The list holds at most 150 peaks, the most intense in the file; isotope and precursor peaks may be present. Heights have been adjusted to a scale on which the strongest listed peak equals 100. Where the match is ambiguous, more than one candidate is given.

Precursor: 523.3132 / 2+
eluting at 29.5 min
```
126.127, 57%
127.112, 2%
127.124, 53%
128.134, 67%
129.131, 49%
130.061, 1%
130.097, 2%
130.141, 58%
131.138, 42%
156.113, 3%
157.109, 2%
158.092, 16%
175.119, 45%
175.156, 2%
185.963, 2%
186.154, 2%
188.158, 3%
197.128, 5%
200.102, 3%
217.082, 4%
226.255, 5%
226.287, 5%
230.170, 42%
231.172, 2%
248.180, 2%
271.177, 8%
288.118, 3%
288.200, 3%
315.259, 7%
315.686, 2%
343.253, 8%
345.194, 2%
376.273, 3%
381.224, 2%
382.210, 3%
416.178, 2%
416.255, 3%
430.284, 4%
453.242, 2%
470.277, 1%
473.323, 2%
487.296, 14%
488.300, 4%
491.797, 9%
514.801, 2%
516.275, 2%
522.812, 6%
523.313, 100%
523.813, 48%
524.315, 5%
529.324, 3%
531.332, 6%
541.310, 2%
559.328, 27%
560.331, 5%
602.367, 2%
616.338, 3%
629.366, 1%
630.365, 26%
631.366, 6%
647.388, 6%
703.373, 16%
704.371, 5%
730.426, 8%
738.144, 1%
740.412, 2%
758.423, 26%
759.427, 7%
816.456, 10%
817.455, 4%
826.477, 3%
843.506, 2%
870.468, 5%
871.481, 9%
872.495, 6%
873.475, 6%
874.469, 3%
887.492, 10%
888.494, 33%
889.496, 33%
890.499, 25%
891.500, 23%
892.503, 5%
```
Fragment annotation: reporter ion (126.13); reporter ion (127.12); reporter ion (128.13); reporter ion (129.13); reporter ion (130.14); reporter ion (131.14); y1-H2O (157.11); y1-NH3 (158.09); y1 (175.12); int. AQ (200.10); int. SE (217.08); intact tag (230.17); intact tag isotope (231.17); y2-NH3 (271.18); int. SEA (288.12); y2 (288.20); a1 (315.26); b1 (343.25); int. SEAQ (416.18); y3 (416.26); b2 (430.28); y4-NH3 (470.28); y4 (487.30); y4 isotope (488.30); precursor-NH3 2+ (514.80); precursor 2+ (523.31); precursor 2+ isotope (523.81); precursor 2+ 2nd isotope (524.32); a3 (531.33); b3-H2O (541.31); b3 (559.33); b3 isotope (560.33); a4 (602.37); y5 (616.34); b4 (630.37); b4 isotope (631.37); y6 (703.37); y6 isotope (704.37); a5 (730.43); b5-H2O (740.41); b5 (758.42); b5 isotope (759.43)
Suggested sequence: [TMT6plex]-LSEAQLR
Est. probability: 0.99
Modified residues: a TMT 6/10/11-plex tag on the N-terminus; Chemical formula: C42[13C]4H81N12[15N]O14; Calculated monoisotopic mass: 1044.6130 Da; Bond coverage: 6 of 6; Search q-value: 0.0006; Residues the ladder does not order: none

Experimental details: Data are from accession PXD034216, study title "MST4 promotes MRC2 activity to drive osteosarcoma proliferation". The sample comes from Homo sapiens. Conditions of this sample: strain: SaOS-2; material: osteosarcoma cells; tmt mix: MST4 overexpression and empty vector control, three replicates each. Digestion enzyme: trypsin. Fragmentation by HCD; spectra measured on Orbitrap Fusion.